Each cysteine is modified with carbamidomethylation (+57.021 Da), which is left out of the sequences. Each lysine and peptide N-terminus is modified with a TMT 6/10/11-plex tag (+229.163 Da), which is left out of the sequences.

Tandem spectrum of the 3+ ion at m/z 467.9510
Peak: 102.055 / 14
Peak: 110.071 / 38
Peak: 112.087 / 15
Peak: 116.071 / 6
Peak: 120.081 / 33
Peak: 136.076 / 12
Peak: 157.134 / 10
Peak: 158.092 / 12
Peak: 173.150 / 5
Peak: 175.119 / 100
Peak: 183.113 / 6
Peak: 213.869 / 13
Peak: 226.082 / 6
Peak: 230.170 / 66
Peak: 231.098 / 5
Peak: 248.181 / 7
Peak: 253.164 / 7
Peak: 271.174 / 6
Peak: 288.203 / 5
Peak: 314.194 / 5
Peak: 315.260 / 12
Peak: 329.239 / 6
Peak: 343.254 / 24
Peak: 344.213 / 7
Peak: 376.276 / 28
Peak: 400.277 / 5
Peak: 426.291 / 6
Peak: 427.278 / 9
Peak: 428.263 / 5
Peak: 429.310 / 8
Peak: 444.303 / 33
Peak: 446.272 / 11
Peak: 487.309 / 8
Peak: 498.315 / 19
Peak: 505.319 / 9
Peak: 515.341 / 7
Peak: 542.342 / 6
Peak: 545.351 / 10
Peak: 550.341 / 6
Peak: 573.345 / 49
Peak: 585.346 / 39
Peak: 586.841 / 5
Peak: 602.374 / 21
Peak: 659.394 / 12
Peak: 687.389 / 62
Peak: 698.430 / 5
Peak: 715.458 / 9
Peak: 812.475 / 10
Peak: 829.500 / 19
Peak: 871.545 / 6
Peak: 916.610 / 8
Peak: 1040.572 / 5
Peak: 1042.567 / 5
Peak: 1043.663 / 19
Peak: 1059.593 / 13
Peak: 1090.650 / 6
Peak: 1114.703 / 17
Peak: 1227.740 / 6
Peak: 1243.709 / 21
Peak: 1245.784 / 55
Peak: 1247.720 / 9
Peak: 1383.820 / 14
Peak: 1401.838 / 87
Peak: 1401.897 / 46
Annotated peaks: immonium E at 102.055; immonium R-NH3 at 112.087; y1-NH3 at 158.092; y1 at 175.119; whole tag at 230.170; internal TE at 231.098; y2-NH3 at 314.194; a1 at 315.260; b1 at 343.254; b2-H2O at 426.291; y3-NH3 at 427.278; internal SALR at 428.263; b2 at 444.303; y4-NH3 at 498.315; y4 at 515.341; a3 at 545.351; b3 at 573.345; y5-NH3 at 585.346; y5 at 602.374; a4 at 659.394; b4 at 687.389; y6-NH3 at 698.430; y6 at 715.458; y7-NH3 at 812.475; y7 at 829.500; y9-NH3 at 1042.567; y9 at 1059.593; prec at 1401.838
Best hit: LTENLSALRR
Conf.: 0.99
Formula: C57[13C]4H109N18[15N]O18
Calculated monoisotopic mass: 1400.8303 Da
Error: +0.7 ppm
Bonds covered: 7 of 9
Species: Homo sapiens

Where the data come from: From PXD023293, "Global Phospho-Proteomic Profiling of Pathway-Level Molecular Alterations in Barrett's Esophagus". The sample comes from Homo sapiens. The proteins had been digested by trypsin. Tandem mass spectra were obtained on Q Exactive HF-X. Peaks come from MaxQuant's processed lists, in which most multiply charged fragments are given as 1+.